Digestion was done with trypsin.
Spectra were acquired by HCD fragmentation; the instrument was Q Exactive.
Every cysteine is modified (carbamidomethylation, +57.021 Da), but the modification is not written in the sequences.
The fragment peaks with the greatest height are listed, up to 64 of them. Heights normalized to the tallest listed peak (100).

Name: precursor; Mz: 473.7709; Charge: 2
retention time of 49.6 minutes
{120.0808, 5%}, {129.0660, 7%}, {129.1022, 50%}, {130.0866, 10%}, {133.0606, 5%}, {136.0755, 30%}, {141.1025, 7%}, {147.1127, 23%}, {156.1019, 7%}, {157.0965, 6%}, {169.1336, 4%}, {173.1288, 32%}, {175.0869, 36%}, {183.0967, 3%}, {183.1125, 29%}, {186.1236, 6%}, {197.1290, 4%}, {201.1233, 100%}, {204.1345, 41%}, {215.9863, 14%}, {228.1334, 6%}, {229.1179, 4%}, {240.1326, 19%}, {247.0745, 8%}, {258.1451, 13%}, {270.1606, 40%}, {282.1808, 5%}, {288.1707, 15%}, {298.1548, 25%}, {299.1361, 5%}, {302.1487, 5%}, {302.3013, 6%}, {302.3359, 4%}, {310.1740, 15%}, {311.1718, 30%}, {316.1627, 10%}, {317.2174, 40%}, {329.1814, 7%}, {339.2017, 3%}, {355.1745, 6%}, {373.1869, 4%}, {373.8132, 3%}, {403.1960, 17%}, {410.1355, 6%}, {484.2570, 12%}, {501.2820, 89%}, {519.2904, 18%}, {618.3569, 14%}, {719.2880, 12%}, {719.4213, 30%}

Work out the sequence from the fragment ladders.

For the precursor at m/z 473.7709 in charge state 2+, the neutral mass is 945.527 Da.

Beginning at water plus a proton (19.018), read the y ions from the C-terminus:
y1 147.1127: +128.0949 = K
y2 204.1345: +57.0218 = G
y3 317.2174: +113.0829 = L/I
y? 519.2904: +202.0730 = perhaps A + M, or D + S (order unknown)
y? 618.3569: +99.0665 = V
Between the last y ion and the whole peptide (MH+): 328.18 = a gap, not read here

Take a proton (1.007) as the start and read the b series from the N-terminus:
b? 129.0660: +128.0587 = perhaps Q, or A + G (order unknown)
b? 228.1334: +99.0674 = V
b? 329.1814: +101.0480 = T

Combined: <gap 128.0587>VTV<gap 202.0730>LGK. These steps give only the mass of each gap. I and L are not distinguished.

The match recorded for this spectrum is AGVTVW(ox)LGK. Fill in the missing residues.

- AG: calculated 128.059, observed 128.0587
- W(ox): calculated 202.074, observed 202.0730
Calculated mass 945.528 Da; observed 945.527 Da.

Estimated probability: 0.90
Ion assignments: 129.0660: b2, 129.1022: y1-H2O, 130.0866: y1-NH3, 147.1127: y1, 186.1236: y2-H2O, 204.1345: y2, 228.1334: b3, 240.1326: int. GVT-H2O, 258.1451: int. GVT, 311.1718: b4-H2O, 317.2174: y3, 329.1814: b4, 373.1869: int. W(ox)LG, 403.1960: int. TVW(ox), 501.2820: y4-H2O, 519.2904: y4, 618.3569: y5